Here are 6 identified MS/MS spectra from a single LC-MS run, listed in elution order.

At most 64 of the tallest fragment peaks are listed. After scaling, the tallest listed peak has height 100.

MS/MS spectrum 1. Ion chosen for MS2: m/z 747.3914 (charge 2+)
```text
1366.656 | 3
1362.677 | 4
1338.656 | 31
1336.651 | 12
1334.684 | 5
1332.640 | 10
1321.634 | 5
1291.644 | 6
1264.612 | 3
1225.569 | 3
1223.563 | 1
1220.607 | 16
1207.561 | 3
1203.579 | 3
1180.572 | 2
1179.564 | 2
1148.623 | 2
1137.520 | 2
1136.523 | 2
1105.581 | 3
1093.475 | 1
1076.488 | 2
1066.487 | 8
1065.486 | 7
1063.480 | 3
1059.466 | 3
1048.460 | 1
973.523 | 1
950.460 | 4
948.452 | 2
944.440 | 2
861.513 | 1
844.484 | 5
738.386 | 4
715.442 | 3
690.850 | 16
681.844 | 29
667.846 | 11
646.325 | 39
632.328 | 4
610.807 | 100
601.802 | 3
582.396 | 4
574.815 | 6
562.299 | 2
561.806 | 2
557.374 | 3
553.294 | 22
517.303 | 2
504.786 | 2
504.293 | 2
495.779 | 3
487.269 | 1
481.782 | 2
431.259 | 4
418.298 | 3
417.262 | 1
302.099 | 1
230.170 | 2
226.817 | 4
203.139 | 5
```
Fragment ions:
203.139 → y2 +AI
1076.488 → y10
418.298 → b1 +(tmtpro)-I
861.513 → b5
431.259 → b5^2
495.779 → b6^2 +E
1105.581 → b7 +D
553.294 → b7^2
1220.607 → b8 +D
610.807 → b8^2
1291.644 → b9 +A
646.325 → b9^2
1362.677 → b10 +A
681.844 → b10^2
1059.466 → y10-NH3
557.374 → b2-NH3
715.442 → b4-NH3
844.484 → b5-NH3
973.523 → b6-NH3
487.269 → b6-NH3^2
1203.579 → b8-NH3
601.802 → b8-H2O^2
1334.684 → a10
738.386 → precursor-H2O^2
302.099 → DDA internal
Match: (tmtpro)-IRTGEEDDAAI (prob. 99%)

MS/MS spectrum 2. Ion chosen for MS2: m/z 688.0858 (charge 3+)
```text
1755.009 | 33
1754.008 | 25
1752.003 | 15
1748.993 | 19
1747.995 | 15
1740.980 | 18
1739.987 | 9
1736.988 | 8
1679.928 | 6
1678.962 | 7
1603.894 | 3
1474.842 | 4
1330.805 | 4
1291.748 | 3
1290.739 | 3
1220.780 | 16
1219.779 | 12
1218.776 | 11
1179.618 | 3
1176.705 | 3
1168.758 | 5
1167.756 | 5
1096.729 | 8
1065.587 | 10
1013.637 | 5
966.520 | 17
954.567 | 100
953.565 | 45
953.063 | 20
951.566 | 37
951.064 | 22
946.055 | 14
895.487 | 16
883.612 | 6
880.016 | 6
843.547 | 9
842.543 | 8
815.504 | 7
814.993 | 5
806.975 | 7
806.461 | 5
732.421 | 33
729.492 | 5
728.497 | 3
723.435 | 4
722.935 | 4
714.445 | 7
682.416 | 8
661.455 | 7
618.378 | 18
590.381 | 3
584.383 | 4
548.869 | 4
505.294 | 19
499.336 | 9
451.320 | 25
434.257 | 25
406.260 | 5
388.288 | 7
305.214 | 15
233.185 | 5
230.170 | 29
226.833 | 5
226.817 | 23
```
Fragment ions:
451.320 → y1 +K(tmtpro)
883.612 → y2 +K(tmtpro)
499.336 → y3^2 +N
1096.729 → y4 +V
548.869 → y4^2
1167.756 → y5 +A
584.383 → y5^2
722.935 → y7^2 +NY
814.993 → y9^2 +AL
434.257 → b1 +(tmtpro)-E
505.294 → b2 +A
618.378 → b3 +L
732.421 → b4 +N
895.487 → b5 +Y
966.520 → b6 +A
1065.587 → b7 +V
1179.618 → b8 +N
806.461 → b9^2 +K(tmtpro)
406.260 → a1
590.381 → a3
682.416 → precursor-NH3^3
305.214 → whole tag
723.435 → y7^2 M+1
1168.758 → y5 M+1
Match: (tmtpro)-EALNYAVNK(tmtpro)K(tmtpro) (prob. 99%)

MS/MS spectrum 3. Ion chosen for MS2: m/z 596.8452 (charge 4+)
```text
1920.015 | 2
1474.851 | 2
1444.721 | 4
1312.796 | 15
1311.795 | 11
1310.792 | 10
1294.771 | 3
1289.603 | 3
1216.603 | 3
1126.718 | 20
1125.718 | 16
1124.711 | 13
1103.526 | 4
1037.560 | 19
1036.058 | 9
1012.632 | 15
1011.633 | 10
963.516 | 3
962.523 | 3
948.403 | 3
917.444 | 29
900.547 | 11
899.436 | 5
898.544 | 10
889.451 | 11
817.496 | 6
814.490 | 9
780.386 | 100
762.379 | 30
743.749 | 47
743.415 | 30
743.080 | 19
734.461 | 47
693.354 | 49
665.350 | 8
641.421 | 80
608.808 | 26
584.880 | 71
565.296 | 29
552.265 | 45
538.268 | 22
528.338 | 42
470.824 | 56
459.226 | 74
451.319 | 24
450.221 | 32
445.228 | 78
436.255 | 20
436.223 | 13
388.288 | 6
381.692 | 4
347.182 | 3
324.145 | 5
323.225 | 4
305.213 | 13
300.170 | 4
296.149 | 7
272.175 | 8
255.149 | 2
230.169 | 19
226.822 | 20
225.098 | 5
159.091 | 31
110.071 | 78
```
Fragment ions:
451.319 → y1 +K(tmtpro)
470.824 → y3^2 +GK(tmtpro)
528.338 → y4^2 +D
584.880 → y5^2 +L
641.421 → y6^2 +L
734.461 → y7^2 +W
436.255 → b1 +(tmtpro)-M
565.296 → b2 +E
693.354 → b3 +Q
780.386 → b4 +S
917.444 → b5 +H
459.226 → b5^2
1103.526 → b6 +W
552.265 → b6^2
1216.603 → b7 +L
608.808 → b7^2
665.350 → b8^2 +L
1444.721 → b9 +D
762.379 → b4-H2O
899.436 → b5-H2O
450.221 → b5-H2O^2
889.451 → a5
225.098 → SH internal
272.175 → WL-CO internal
296.149 → HW-CO internal
300.170 → WL internal
324.145 → HW internal
110.071 → immonium H
159.091 → immonium W
305.213 → whole tag
Match: (tmtpro)-MEQSHWLLDGK(tmtpro)K(tmtpro) (prob. 99%)

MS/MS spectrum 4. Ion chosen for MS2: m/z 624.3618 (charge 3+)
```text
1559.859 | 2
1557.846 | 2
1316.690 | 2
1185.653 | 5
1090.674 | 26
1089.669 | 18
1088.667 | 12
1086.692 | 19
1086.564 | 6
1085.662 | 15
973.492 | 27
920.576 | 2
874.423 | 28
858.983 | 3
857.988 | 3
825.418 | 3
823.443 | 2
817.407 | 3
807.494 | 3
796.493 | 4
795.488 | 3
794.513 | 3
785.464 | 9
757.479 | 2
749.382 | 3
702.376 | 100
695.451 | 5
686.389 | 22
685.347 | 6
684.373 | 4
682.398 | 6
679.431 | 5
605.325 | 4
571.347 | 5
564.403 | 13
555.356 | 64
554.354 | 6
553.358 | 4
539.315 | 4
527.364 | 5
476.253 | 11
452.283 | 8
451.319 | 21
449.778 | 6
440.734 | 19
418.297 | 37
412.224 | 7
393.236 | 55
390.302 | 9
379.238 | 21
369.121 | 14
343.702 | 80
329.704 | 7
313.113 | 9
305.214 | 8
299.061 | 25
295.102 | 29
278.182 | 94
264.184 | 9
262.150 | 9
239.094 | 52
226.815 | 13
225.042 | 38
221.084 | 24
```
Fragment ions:
451.319 → y1 +K(tmtpro)
564.403 → y2 +L
679.431 → y3 +D
807.494 → y4 +Q
920.576 → y5 +L
539.315 → b2 +(tmtpro)-YA
686.389 → b3 +F
823.443 → b4 +H
412.224 → b4^2
440.734 → b5^2 +G
476.253 → b6^2 +A
452.283 → y5-NH3^2
702.376 → b10-NH3^2
305.214 → whole tag
Match: (tmtpro)-YAFHGALQDLK(tmtpro) (prob. 99%)
Likely also present: (tmtpro)-IHMVIVGDPTIESR/3 at m/z 624.35, with y2 262.150, b2 555.356, y5 605.325, b4 785.464, y7 817.407, y8 874.423, y9 973.492, y11 1185.653, y12 1316.690

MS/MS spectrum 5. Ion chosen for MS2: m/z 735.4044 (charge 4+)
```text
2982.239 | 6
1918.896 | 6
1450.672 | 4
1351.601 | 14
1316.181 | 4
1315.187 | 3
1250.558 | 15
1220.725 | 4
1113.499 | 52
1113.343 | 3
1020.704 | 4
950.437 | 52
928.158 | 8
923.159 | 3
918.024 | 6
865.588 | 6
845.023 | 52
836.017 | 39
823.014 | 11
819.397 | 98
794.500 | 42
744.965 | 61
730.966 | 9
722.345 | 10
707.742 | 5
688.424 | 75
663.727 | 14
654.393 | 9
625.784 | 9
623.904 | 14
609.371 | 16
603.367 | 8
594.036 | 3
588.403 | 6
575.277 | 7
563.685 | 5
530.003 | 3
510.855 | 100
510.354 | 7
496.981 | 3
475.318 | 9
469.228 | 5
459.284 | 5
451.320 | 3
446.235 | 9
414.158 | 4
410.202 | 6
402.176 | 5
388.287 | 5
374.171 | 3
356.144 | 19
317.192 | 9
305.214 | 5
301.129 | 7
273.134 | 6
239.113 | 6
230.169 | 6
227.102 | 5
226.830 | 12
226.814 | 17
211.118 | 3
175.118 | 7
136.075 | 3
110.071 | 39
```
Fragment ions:
175.118 → y1 +R
317.192 → y3 +AA
446.235 → y4 +E
575.277 → y5 +E
722.345 → y6 +F
819.397 → y7 +P
410.202 → y7^2
950.437 → y8 +M
1113.499 → y9 +Y
1250.558 → y10 +H
625.784 → y10^2
1351.601 → y11 +T
1450.672 → y12 +V
1918.896 → y16
475.318 → b2 +(tmtpro)-GL
588.403 → b3 +L
1020.704 → b4 +K(tmtpro)
510.855 → b4^2
623.904 → b6^2 +PE
688.424 → b7^2 +E
744.965 → b8^2 +I
794.500 → b9^2 +V
845.023 → b10^2 +T
609.371 → b11^3 +H
663.727 → b12^3 +Y
836.017 → b10-H2O^2
211.118 → TH-CO internal
227.102 → PE internal
239.113 → TH internal
273.134 → HY-CO internal
301.129 → HY internal
356.144 → PEE internal
374.171 → PFE internal
402.176 → THY internal
469.228 → PEEI internal
110.071 → immonium H
136.075 → immonium Y
305.214 → whole tag
Match: (tmtpro)-GLLK(tmtpro)PEEIVTHYMPFEEAAR (prob. 99%)

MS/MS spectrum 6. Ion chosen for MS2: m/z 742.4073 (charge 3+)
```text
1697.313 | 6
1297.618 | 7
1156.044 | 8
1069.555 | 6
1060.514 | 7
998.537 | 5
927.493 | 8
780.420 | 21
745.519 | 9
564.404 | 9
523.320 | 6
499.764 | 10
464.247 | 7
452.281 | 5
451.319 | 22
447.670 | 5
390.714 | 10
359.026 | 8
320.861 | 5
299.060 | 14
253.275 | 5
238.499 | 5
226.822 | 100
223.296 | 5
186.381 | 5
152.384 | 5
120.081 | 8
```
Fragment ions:
451.319 → y1 +K(tmtpro)
564.404 → y2 +L
452.281 → b1 +(tmtpro)-F
523.320 → b2 +A
780.420 → b4 +EQ
927.493 → b5 +F
998.537 → b6 +A
1069.555 → b7 +A
120.081 → immonium F
Match: (tmtpro)-FAEQFAALSDNYLK(tmtpro) (prob. 99%)

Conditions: Protease for the digest: trypsin. Spectra were acquired on Orbitrap Fusion Lumos.